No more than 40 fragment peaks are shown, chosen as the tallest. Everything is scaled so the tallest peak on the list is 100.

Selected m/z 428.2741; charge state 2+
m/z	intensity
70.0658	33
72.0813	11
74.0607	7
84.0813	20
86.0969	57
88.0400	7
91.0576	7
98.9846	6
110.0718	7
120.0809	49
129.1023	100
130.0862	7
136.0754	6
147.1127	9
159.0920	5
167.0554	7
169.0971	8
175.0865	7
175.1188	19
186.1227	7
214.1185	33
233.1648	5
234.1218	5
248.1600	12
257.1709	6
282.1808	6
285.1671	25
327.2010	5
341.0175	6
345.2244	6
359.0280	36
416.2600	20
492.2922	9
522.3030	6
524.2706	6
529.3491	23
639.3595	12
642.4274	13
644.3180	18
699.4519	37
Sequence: no confident match
Neutral mass: 854.534 Da

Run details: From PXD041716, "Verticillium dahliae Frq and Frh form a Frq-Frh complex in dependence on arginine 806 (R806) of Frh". The origin of the sample is Verticillium dahliae JR2. Conditions of this sample: strain: JR2; material: mycelium; medium: simulated xylem medium; time: 2 days; extract: GFP pull-down eluate. Enzyme used for proteolysis: trypsin. Data acquired on Q Exactive HF. Peaks come from MaxQuant's processed lists, in which most multiply charged fragments are given as 1+.